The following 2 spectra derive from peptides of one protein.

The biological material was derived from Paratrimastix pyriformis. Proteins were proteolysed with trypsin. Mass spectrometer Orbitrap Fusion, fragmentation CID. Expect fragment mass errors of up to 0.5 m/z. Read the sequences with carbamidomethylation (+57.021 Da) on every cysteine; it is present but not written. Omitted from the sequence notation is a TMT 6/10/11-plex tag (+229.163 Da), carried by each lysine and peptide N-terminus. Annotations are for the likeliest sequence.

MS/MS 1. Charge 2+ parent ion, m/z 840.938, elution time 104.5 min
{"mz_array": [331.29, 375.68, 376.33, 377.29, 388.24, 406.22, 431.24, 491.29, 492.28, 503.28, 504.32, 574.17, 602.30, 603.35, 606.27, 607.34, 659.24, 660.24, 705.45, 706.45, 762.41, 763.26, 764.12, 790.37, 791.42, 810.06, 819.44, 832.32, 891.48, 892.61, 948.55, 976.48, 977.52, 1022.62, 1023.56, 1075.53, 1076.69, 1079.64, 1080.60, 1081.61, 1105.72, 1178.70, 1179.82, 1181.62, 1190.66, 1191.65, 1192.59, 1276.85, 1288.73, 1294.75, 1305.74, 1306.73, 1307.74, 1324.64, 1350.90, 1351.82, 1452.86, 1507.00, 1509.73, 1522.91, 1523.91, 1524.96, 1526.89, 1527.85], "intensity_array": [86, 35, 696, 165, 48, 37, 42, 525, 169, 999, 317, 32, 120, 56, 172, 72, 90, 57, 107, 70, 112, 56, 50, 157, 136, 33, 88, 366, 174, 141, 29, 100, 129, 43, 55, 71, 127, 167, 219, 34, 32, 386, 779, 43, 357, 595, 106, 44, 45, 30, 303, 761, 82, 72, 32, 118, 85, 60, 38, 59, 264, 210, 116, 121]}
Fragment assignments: 376.33: y(1); 491.29: y(2); 606.27: y(3); 705.45: y(4); 891.48: y(5); 1022.62: y(6); 1079.64: y(7); 1178.70: y(8); 331.29: b(1); 388.24: b(2); 503.28: b(3); 602.30: b(4); 659.24: b(5); 790.37: b(6); 976.48: b(7); 1075.53: b(8); 1190.66: b(9); 1305.74: b(10); 762.41: a(6); 948.55: a(7); 832.32: p-H2O²⁺; 377.29: y(1) M+1; 492.28: y(2) M+1; 504.32: b(3) M+1; 603.35: b(4) M+1; 607.34: y(3) M+1
Proposed peptide: TGDVGMWVDDK
Confidence: secure, 99%

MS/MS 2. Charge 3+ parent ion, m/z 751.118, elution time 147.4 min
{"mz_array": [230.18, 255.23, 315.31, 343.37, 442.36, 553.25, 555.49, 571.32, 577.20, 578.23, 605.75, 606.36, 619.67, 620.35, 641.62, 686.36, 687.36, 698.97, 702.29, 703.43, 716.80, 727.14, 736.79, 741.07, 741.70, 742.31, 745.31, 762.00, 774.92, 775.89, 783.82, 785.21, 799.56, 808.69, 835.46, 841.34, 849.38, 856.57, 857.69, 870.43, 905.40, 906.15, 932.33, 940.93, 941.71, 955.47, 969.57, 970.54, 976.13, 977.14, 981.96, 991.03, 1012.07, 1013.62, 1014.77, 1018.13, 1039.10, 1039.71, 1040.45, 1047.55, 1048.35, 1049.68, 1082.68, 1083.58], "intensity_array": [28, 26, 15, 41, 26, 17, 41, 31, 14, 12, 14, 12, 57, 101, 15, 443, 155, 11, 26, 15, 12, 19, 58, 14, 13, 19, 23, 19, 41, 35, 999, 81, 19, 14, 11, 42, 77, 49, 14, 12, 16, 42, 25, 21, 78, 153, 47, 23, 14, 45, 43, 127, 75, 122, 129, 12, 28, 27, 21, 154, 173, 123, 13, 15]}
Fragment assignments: 555.49: y(5); 702.29: y(6); 1013.62: y(9); 783.82: y(14)²⁺; 955.47: y(17)²⁺; 343.37: b(1); 442.36: b(2); 571.32: b(3); 686.36: b(4); 856.57: b(6); 969.57: b(7); 620.35: b(9)²⁺; 991.03: b(16)²⁺; 1039.10: b(17)²⁺; 255.23: y(2)-NH3; 687.36: b(4) M+1; 857.69: b(6) M+1; 970.54: b(7) M+1
Proposed peptide: LVEDIGLLRPTLFPSVPR
Confidence: secure, 99%

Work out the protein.
Long chain acyl-CoA synthetase 7 (PAPYR_4319, A0ABQ8UPX8).

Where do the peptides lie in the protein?
LVEDIGLLRPTLFPSVPR (386-403), TGDVGMWVDDK (575-585).

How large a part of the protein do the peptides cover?
The covered part amounts to 29 of 619 residues (5%).